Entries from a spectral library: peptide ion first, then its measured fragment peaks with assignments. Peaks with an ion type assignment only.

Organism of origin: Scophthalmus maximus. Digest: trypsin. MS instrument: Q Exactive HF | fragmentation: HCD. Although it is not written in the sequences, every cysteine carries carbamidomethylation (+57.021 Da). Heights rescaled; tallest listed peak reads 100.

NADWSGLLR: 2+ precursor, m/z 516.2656
- (158.09,73) a2+
- (159.09,29) immonium W
- (175.12,34) y1+
- (186.09,81) b2+
- (301.11,16) b3+
- (458.31,25) y4+
- (507.76,12) precursor-NH3++
- (545.34,56) y5+
- (731.42,88) y6+
- (846.45,100) y7+
- (917.48,16) y8+
Conf.: near certain, 99%